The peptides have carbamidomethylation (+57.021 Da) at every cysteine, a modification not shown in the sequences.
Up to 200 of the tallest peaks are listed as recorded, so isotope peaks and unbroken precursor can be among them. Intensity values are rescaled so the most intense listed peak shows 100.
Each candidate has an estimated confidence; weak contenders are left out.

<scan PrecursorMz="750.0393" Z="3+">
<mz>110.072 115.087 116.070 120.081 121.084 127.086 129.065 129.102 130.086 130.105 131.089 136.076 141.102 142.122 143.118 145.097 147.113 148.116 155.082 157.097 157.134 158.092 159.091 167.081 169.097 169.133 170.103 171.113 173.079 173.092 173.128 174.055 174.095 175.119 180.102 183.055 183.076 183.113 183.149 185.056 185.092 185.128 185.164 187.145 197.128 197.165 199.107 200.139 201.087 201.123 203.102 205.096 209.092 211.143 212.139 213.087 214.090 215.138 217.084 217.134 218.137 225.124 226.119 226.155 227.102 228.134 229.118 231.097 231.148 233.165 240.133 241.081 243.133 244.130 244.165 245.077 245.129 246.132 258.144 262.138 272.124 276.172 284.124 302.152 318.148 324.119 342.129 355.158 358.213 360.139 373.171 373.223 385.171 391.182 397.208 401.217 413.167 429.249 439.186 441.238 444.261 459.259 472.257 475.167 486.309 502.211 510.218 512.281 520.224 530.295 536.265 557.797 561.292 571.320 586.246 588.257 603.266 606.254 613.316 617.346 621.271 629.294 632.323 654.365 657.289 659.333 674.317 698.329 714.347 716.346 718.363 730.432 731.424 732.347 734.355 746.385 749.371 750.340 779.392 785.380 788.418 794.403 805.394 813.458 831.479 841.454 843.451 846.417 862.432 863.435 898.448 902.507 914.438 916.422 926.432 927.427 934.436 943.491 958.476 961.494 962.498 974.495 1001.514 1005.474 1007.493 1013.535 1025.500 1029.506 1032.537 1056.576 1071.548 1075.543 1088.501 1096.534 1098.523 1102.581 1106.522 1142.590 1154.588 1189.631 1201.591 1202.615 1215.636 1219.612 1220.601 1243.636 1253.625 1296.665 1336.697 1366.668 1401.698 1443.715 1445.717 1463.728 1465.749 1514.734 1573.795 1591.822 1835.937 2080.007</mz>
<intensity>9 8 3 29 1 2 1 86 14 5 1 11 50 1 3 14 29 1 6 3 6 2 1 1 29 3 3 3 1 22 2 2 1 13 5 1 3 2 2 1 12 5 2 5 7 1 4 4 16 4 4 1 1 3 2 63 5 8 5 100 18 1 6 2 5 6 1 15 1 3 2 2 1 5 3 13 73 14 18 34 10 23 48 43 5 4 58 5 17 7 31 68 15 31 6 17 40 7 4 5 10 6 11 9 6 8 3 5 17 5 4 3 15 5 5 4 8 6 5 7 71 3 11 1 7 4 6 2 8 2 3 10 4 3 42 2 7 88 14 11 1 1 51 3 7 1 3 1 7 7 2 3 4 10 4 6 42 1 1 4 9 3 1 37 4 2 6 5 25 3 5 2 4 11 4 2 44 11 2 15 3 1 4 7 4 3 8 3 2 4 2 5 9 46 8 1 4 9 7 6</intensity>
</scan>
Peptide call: APDEPFKPFLTAEAITEEDK
Match confidence: secure
Mods: none
Calculated monoisotopic mass: 2247.0947 Da
Mass error: +0.6 ppm
Share of listed intensity explained: 72%
Cleavages seen: 18 of 19
Source protein: non-specific serine/threonine protein kinase (LOC118281939, A0A2H1WZB5)
Residues: 93-112
Observed mass: 2247.096 Da
Stretches of unproven order: A1-P2
Ion assignments:
imm F	120.081
imm F iso1	121.084
y1-H2O	129.102
y1-NH3	130.086
y1-H2O iso1	130.105
y1-NH3 iso1	131.089
a2	141.102
TA-CO internal	145.097
y1	147.113
y1 iso1	148.116
TA-H2O internal	155.082
AI-CO internal	157.134
b2	169.097
b2 iso1	170.103
TA internal	173.092
TA internal iso1	174.095
AE-H2O internal	183.076
PD-CO internal	185.092
AI internal	185.128
LT-CO internal	187.145
LT-H2O internal	197.128
EP-CO internal	199.107
AE internal	201.087
TE-CO internal	203.102
EP-H2O internal	209.092
PD internal	213.087
PD internal iso1	214.090
LT internal	215.138
DE-CO internal	217.084
PF-CO internal	217.134
PF-CO internal iso1	218.137
KP internal	226.155
EP internal	227.102
TE internal	231.097
y2-H2O	244.130
DE internal	245.077
PF internal	245.129
PF internal iso1	246.132
y2	262.138
AEA internal	272.124
FK internal	276.172
b3	284.124
PDE-H2O internal	324.119
PDE internal	342.129
PFL internal	358.213
TEE internal	360.139
y3-H2O	373.171
PFK internal	373.223
a4	385.171
y3	391.182
b4	413.167
PFLT internal	459.259
TEED internal	475.167
KPFL internal	486.309
y4-H2O	502.211
b5	510.218
y4	520.224
PFLTA internal	530.295
y5-H2O	603.266
b11-H2O++	613.316
PFKPF internal	617.346
y5	621.271
a6	629.294
b6	657.289
PDEPFK internal	714.347
y6-H2O	716.346
PFKPFL internal	730.432
y6	734.355
b7	785.380
y7	805.394
y8-H2O	916.422
y8	934.436
a9	1001.514
y9	1005.474
b9	1029.506
y10-H2O	1088.501
y10	1106.522
b10	1142.590
y11-H2O	1201.591
a11	1215.636
y11	1219.612
b11	1243.636
b12-H2O	1296.665
y12	1366.668
b13	1443.715
y13-H2O	1445.717
y13	1463.728
y14	1591.822
y16	1835.937
y18	2080.007

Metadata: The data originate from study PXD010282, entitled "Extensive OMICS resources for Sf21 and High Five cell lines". The study's record names Spodoptera frugiperda and Trichoplusia ni. The sample: strain: Sf21; material: cells; extract: tryptic peptides, high pH reversed-phase prefractionated; method: MaxQuant Andromeda peak list, HCD FTMS. Cleaved with trypsin. Note that fragments of known charge are reported as if singly charged.